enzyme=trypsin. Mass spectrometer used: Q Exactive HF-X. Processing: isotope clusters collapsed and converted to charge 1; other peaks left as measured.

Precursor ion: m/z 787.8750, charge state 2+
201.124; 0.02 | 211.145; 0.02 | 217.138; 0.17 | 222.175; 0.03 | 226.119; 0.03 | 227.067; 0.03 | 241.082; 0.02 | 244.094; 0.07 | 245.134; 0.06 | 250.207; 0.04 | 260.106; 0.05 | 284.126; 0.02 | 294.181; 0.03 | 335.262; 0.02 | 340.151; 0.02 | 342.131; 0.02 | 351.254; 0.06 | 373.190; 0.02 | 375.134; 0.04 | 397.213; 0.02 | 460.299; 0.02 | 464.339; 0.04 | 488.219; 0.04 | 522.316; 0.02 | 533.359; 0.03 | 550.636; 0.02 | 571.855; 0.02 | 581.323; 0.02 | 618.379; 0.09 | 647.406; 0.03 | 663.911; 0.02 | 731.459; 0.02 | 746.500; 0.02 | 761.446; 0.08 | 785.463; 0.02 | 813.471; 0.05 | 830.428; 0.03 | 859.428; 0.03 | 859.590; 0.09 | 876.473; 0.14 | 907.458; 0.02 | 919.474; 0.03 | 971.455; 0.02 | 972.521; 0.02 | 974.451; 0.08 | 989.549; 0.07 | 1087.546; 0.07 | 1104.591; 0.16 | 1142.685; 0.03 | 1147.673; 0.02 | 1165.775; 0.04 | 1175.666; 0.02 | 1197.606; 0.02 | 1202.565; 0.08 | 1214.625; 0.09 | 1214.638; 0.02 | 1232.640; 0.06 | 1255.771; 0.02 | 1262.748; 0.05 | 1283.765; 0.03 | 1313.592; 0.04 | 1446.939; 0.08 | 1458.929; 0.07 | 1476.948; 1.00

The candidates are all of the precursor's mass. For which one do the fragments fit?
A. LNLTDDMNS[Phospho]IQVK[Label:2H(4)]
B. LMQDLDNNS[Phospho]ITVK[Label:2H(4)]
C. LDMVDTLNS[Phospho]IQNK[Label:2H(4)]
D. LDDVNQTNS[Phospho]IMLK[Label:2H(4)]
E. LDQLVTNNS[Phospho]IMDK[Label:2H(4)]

Selected: B, LMQDLDNNS[Phospho]ITVK[Label:2H(4)]. Matching b and y ions: 1 for A, 10 for B, 0 for C, 0 for D and 1 for E.

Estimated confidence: near certain, 99%
Peak labels: 217.14 is a2 | 1104.59 is y10-H3PO4 | 876.47 is y8-H3PO4 | 761.45 is y7-H3PO4 | 1202.57 is y10 | 974.45 is y8 | 1087.55 is y9 | 989.55 is y9-H3PO4 | 245.13 is b2 | 351.25 is y3 | 1232.64 is y11-H3PO4 | 250.21 is y2 | 488.22 is b4 | 1313.59 is y11-NH3 | 375.13 is internal-MQD | 464.34 is y4 | 647.41 is y6-H3PO4 | 859.43 is y7 | 533.36 is y5-H3PO4 | 373.19 is b3